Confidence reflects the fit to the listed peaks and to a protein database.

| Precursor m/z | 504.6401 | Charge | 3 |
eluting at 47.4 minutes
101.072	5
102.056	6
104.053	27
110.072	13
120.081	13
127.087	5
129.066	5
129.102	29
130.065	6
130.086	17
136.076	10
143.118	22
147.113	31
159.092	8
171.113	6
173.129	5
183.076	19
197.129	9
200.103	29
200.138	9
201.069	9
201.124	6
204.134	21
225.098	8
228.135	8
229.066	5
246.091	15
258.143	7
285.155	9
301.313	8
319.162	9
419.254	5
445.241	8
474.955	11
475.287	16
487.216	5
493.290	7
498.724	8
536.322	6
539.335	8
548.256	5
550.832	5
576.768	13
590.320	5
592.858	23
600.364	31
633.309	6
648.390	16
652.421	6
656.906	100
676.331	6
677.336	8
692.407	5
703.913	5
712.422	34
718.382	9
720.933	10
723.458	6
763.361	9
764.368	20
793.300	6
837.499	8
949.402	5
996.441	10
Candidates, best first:
* AQIVRLLQERTGK [99%]
PTMs: none
Monoisotopic mass: 1510.8944 Da
Error: +2.7 ppm
Intensity explained: 46%
Species: Mus musculus
Precursor neutral mass: 1510.898 Da
Annotated peaks:
101.072	imm(Q)
102.056	imm(E)
129.102	y1-H2O
130.086	y1-NH3
147.113	y1
183.076	b2-NH3
200.103	b2
204.134	y2
550.832	y9²⁺
590.320	y5
600.364	y10²⁺
648.390	y11-NH3²⁺
656.906	y11²⁺
712.422	y12-NH3²⁺
718.382	y6
720.933	y12²⁺

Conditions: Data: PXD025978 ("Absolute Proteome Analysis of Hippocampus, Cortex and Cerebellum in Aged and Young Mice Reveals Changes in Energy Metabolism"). Sampled organism(s): Mus musculus. Brain regions lysed in SDS; MED FASP digestion with LysC then trypsin without cysteine alkylation; LC-MS/MS on Q Exactive HF; MaxQuant analysis with total protein approach quantification. Experimental condition: strain: C57BL/10J; extract: SDS lysate, MED FASP LysC and trypsin digest. The proteins were cleaved with trypsin. Instrument: Q Exactive HF; fragmentation: HCD.